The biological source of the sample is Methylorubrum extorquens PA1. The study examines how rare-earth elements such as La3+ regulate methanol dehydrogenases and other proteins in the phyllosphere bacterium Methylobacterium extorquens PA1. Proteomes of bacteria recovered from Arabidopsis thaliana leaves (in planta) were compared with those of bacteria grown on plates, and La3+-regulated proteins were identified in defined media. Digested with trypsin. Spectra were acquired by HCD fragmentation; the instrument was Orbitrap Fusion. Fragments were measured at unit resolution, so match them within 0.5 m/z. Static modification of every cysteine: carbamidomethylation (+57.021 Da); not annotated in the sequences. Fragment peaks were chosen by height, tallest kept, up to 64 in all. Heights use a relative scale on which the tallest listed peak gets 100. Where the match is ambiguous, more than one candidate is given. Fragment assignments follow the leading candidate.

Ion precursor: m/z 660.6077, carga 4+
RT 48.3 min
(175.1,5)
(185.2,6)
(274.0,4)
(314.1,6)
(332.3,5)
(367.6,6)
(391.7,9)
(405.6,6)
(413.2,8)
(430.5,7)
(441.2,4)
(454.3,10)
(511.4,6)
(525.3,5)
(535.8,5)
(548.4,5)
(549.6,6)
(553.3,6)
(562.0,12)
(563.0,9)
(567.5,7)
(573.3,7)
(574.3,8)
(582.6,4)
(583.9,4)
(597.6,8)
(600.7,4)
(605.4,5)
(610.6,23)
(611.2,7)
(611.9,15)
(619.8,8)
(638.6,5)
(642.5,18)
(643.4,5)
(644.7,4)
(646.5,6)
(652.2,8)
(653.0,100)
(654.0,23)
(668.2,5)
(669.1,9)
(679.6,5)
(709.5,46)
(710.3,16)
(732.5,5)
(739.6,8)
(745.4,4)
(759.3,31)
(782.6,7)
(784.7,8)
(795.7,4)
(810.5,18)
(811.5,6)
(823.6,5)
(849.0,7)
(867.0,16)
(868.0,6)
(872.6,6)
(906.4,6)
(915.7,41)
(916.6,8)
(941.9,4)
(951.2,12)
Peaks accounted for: 175.1 [y(1) +R], 653.0 [y(12)++], 709.5 [y(13)++ +L], 759.3 [y(14)++ +V], 867.0 [y(16)++ +SE], 915.7 [y(17)++ +P], 951.2 [y(18)++ +A], 511.4 [b(4)], 642.5 [b(5) +M], 739.6 [b(6) +P], 810.5 [b(7) +A], 454.3 [b(8)++ +P], 611.9 [b(11)++ +SEV], 643.4 [b(5) M+1], 811.5 [b(7) M+1]
Candidates:
  KRPEMPAPSEVLPGRPNPLPTAER 99%
Formula: C115H191N35O34S | Calculated monoisotopic mass: 2638.4013 Da | Mass error: +0.1 ppm | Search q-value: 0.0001 | Measured neutral mass: 2638.402 Da